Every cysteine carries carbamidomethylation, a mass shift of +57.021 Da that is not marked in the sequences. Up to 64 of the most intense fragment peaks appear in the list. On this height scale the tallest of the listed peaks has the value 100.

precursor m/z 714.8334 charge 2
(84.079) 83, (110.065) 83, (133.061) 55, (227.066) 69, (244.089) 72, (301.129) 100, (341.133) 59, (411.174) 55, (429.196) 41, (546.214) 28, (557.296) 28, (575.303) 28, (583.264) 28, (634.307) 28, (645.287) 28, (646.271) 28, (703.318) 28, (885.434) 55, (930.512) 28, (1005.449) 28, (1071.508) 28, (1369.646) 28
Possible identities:
1. DQNSVFYHYQK (90%)
Modified residues: none; Elemental formula: C65H89N17O20; Monoisotopic mass: 1427.6470 Da; Mass error: +3.7 ppm; Intensity explained: 25%; Bonds covered: 4 of 10; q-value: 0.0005; Measured neutral mass: 1427.652 Da; Stretches of unproven order: D1-Q2, S4-V5, F6-Y7, H8-K11
Ions assigned: {"y4+": 575.303, "y6+": 885.434, "y8+": 1071.508, "b2+": 244.089, "b2-NH3+": 227.066}

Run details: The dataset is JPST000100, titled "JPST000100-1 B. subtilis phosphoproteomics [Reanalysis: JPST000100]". This sample is of Bacillus subtilis origin. The sample: extract: phosphopeptide enrichment. Proteins were proteolysed with trypsin. The instrument in this experiment was TripleTOF 5600.